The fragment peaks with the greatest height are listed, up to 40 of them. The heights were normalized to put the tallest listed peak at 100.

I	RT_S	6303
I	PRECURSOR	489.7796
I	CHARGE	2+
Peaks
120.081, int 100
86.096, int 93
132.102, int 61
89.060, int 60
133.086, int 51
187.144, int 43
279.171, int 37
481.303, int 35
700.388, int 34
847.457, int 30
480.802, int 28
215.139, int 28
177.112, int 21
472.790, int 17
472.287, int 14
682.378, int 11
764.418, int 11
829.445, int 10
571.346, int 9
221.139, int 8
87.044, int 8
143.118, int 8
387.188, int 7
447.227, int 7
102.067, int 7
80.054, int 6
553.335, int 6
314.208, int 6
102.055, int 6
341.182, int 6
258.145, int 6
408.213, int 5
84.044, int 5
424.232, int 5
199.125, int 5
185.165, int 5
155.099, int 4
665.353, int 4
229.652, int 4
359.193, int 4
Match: TLVSGLEFI 0.99
Modified residues: none
Elemental formula: C46H75N9O14
Precursor error: +1.3 ppm
Intensity explained: 64%
Cleavages seen: 5 of 8
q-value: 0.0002
Neutral mass: 977.545 Da
Identified fragments: 132.102: y1; 279.171: y2; 408.213: y3; 665.353: y6; 764.418: y7; 215.139: b2; 314.208: b3; 571.346: b6; 700.388: b7; 847.457: b8; 553.335: b6-H2O; 682.378: b7-H2O; 829.445: b8-H2O; 187.144: a2; 258.145: internal-SGL; 387.188: internal-SGLE; 447.227: internal-GLEF; 84.044: Imm-E-H2O; 86.096: Imm-L/I; 102.055: Imm-E; 120.081: Imm-F

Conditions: Sample organism: Homo sapiens. Recorded for this sample: run type: fraction series; strain: SK-N-MC expressing HLA-A*02:01; material: cells; health: Ewing sarcoma; treatment: interferon gamma; dose: 100 IU/mL; time: 24 h; extract: HLA class I peptides (bb7.2 immunoprecipitation); fraction: 6. Prep note: protease digestion skipped. How were the spectra acquired? On Orbitrap Fusion, using HCD.